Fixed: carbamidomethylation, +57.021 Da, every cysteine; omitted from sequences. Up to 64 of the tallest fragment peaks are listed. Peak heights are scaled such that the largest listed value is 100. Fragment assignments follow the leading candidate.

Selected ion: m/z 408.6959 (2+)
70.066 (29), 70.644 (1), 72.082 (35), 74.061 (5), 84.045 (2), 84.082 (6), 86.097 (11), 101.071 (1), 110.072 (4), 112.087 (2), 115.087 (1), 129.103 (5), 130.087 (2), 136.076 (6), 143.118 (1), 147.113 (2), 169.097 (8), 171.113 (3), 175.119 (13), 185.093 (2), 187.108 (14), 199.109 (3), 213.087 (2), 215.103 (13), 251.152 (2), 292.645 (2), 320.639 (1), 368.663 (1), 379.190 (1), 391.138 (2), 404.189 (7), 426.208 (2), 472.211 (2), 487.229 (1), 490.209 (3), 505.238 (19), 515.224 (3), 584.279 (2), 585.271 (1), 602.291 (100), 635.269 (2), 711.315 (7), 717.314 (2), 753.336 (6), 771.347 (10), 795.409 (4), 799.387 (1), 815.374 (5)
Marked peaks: 70.066 P immonium | 72.082 V immonium | 74.061 T immonium | 112.087 R-NH3 immonium | 171.113 internal PT-CO | 175.119 y1 | 185.093 internal DP-CO | 187.108 a2 | 199.109 internal PT | 213.087 internal DP | 215.103 b2 | 292.645 y5-H2O^2 | 404.189 y3 | 487.229 y4-H2O | 505.238 y4 | 584.279 y5-H2O | 602.291 y5 | 717.314 y6
Leading candidate: VDPTNDR
Est. probability: 99%
Modifications: none; Formula: C32H53N11O14; Precursor mass error: -0.1 ppm; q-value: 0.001

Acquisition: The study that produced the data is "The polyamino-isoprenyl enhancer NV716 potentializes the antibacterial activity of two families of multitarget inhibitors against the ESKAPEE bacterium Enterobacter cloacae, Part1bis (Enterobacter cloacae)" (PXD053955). The sample originates from Enterobacter cloacae. Recorded for this sample: strain: ATCC 23355; material: cell lysate; extract: streptavidin enrichment of click-labelled proteins. Protease used: trypsin. The instrument used was Q Exactive Plus. Note that fragments of known charge are reported as if singly charged.